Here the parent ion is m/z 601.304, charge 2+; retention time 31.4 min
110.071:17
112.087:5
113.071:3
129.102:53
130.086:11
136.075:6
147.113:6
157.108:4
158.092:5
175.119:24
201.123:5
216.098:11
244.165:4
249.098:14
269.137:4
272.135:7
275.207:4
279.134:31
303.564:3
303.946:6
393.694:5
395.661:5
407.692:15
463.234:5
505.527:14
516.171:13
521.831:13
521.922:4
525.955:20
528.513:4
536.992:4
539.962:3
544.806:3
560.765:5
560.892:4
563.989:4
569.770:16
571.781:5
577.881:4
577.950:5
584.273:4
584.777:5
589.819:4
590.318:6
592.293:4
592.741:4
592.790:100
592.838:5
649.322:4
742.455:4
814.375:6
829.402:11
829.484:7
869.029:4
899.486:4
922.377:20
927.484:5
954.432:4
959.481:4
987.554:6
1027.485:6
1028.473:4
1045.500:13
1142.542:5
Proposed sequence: KNFYFETPR (confidence 0.50); RGFMQGHVNR (confidence 0.05)
Observed mass: 1200.593 Da
Peak labels, assuming the first:
mz,ion
112.087,imm R-NH3
136.075,imm Y
157.108,y1-H2O
158.092,y1-NH3
175.119,y1
592.293,precursor-H2O++
592.790,precursor-NH3++
649.322,y5
829.402,b6
959.481,y7
1027.485,b8

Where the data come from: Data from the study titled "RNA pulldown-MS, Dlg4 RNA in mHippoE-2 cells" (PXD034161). Species: Mus musculus. The protease used was trypsin. Spectra were acquired on Q Exactive HF.